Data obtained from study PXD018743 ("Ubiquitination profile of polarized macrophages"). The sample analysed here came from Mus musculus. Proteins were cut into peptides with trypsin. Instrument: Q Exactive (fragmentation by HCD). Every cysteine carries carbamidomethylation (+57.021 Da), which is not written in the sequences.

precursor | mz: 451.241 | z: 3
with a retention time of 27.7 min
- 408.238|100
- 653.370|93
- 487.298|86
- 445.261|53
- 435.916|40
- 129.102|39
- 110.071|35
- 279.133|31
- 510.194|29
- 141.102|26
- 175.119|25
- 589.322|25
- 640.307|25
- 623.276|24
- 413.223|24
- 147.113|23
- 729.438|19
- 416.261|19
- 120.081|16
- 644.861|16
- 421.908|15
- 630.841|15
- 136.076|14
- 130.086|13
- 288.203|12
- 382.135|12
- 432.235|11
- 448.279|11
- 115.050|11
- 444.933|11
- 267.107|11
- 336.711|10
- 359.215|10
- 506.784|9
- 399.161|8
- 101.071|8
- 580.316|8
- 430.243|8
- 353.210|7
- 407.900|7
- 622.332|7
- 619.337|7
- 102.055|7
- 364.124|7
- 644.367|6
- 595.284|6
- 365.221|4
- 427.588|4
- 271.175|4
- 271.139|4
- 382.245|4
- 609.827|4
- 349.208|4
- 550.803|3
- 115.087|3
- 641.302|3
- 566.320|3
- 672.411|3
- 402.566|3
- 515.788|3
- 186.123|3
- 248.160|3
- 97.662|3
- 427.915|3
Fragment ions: {"y1+ +R": 175.119, "y2+ +L": 288.203, "y3+ +Q": 416.261, "y4+ +A": 487.298, "y5+ +K(+114.04)": 729.438, "y5++": 365.221, "b2+ +HE": 267.107, "b3+ +D": 382.135, "b4+ +Q": 510.194, "b5+ +L": 623.276, "y2-NH3+": 271.175, "b3-H2O+": 364.124, "a5+": 595.284, "Q immonium": 101.071, "E immonium": 102.055, "H immonium": 110.071}
Best candidate: HEDQLK(+114.04)AQLR
Match confidence: 99%
Formula: C56H94N20O19 | Matched intensity: 29% | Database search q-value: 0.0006 | Source protein: Centriolin (Cntrl, A2AL36) | Residues: 2246-2255 | Species: Mus musculus | Order not shown by the fragments: H1-E2